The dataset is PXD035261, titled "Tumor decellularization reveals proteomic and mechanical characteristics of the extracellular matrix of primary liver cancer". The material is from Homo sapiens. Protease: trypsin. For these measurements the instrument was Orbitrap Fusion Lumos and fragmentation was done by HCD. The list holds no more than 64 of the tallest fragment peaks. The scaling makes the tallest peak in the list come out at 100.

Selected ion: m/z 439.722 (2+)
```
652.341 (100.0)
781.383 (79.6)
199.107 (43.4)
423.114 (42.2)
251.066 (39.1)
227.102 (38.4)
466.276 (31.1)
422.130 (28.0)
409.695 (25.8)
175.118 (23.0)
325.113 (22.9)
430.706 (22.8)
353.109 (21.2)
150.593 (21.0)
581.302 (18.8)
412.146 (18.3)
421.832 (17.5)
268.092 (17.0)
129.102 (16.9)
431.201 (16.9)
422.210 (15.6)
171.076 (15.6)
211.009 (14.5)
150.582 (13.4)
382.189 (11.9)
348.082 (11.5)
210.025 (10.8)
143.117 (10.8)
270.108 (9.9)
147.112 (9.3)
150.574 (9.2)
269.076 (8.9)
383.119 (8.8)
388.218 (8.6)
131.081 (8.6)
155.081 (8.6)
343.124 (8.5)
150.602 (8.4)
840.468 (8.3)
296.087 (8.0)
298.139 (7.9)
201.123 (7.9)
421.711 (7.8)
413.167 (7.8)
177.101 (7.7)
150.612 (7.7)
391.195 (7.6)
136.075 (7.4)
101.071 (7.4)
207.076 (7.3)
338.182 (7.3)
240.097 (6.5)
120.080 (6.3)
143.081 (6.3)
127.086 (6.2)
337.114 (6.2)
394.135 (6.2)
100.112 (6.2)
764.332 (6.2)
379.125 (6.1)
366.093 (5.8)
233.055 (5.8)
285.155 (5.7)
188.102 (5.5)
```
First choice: PEADKYR
Posterior probability: 99%
Modifications: none
Molecular formula: C38H59N11O13
Share of listed intensity explained: 38%
Backbone bonds with an ion: 6 of 6
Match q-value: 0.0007
Protein's organism: Homo sapiens
Order not shown by the fragments: none
Identified fragments:
mz,ion
136.075,Imm-Y
175.118,y1+
199.107,a2+
227.102,b2+
298.139,b3+
338.182,y2+
382.189,y6-H2O++
391.195,y6++
413.167,b4+
466.276,y3+
581.302,y4+
652.341,y5+
781.383,y6+